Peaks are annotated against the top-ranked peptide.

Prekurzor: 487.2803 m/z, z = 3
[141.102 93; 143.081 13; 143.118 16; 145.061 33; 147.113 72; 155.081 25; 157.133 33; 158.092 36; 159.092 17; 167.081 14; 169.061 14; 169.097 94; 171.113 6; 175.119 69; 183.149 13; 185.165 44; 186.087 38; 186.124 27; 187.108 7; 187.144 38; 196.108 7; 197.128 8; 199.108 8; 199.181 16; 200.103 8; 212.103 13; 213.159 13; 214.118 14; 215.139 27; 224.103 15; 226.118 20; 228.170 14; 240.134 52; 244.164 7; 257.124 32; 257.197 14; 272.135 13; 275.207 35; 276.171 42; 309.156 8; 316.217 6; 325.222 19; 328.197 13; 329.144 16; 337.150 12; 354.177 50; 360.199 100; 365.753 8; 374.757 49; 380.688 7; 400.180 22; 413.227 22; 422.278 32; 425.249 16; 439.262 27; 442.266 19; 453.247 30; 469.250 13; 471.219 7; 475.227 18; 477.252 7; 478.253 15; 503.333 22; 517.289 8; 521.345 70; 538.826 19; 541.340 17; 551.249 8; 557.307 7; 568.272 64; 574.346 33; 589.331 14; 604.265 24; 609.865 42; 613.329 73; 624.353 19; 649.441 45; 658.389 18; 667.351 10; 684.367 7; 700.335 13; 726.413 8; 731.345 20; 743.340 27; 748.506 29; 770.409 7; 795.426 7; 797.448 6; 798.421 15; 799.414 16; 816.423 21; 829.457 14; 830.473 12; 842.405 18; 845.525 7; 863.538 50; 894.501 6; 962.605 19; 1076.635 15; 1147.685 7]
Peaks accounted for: {"b2": 145.061, "y1": 147.113, "a3": 214.118, "b3-H2O": 224.103, "int. PAA": 240.134, "int. AAN": 257.124, "y2-H2O": 257.197, "y2": 275.207, "y5(2+)": 325.222, "int. NVD": 329.144, "int. PAAN": 354.177, "y6(2+)": 374.757, "int. ANVD": 400.180, "y3": 422.278, "y12(3+)": 439.262, "int. VDVK": 442.266, "int. PAANV": 453.247, "y4-H2O": 503.333, "y4": 521.345, "y9(2+)": 538.826, "int. PAANVD": 568.272, "y10(2+)": 574.346, "y11(2+)": 609.865, "y5": 649.441, "y12(2+)": 658.389, "y6": 748.506, "y7-H2O": 845.525, "y7": 863.538, "y8": 962.605, "y9": 1076.635, "y10": 1147.685}
Proposed peptides: {"GSPAANVDVKVFKK": 0.99}
Chemical formula: C66H110N18O19 | Calculated monoisotopic mass: 1458.8195 Da | Share of listed intensity explained: 41% | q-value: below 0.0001 | Source protein: Transthyretin (TTR, F6UL68) | Measured neutral mass: 1458.819 Da | Order taken from the database: G1-S2

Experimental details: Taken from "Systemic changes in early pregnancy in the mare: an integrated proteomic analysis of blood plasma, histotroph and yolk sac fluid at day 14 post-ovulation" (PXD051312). This one is from Equus caballus. enzyme=trypsin. Ions fragmented via HCD.